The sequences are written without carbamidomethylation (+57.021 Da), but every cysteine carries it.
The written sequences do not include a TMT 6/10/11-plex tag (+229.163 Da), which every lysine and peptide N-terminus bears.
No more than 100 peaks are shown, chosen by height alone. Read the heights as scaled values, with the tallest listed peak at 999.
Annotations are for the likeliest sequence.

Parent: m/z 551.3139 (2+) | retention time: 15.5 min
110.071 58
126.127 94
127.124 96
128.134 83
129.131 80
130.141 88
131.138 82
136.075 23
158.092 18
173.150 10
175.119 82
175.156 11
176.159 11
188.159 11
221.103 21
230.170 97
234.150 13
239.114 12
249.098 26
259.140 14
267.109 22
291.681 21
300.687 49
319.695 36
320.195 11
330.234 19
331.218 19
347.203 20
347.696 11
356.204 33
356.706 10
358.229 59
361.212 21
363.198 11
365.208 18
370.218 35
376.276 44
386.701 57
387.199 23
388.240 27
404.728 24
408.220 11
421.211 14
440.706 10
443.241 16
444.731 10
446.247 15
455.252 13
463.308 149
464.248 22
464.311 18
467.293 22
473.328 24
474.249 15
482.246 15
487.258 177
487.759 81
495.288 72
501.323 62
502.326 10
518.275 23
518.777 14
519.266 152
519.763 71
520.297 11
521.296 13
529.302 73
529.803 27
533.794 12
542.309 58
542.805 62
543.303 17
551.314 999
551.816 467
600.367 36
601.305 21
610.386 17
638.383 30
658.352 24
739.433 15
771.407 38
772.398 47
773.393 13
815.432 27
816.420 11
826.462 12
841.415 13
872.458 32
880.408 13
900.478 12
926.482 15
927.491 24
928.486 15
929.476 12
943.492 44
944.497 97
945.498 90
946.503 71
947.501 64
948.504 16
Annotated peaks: y1 (175.119) | y3 (363.198) | y4 (464.248) | y5 (601.305) | y7 (771.407) | b1 (331.218) | b2 (388.240) | b3 (501.323) | b4 (638.383) | b4²⁺ (319.695) | b5 (739.433) | b5²⁺ (370.218) | b6 (826.462) | y1-NH3 (158.092) | y2-NH3 (259.140) | b5-H2O²⁺ (361.212) | b6-H2O²⁺ (404.728) | b7-H2O²⁺ (455.252) | a3 (473.328) | a4 (610.386) | p-H2O²⁺ (542.309) | p-NH3²⁺ (542.805) | p²⁺ (551.314) | Imm-H (110.071) | cleaved tag (230.170) | reporter (126.127) | reporter (127.124) | reporter (128.134) | reporter (129.131) | reporter (130.141) | reporter (131.138) | b4²⁺ iso1 (320.195) | b3 iso1 (502.326) | p-NH3²⁺ iso1 (543.303) | p²⁺ iso1 (551.816)
Possible identities: {"TGIHTSTR": "99%"}
Chemical formula: C43[13C]4H81N14[15N]O15; Calculated mass: 1100.6141 Da; Precursor error: -0.8 ppm; Bond coverage: 7 of 7; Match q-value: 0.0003

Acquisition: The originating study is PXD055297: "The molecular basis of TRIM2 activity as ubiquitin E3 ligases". The study's record names Homo sapiens and Mus musculus. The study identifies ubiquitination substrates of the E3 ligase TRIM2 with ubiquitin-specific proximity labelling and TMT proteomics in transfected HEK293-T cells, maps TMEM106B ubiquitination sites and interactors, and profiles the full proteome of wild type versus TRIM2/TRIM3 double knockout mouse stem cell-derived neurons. The sample: method: TMT isobaric labelling, high pH reversed-phase fractionation, nanoLC-MS/MS DDA; fraction: fraction 7. The digestion used trypsin. Fragmented by HCD.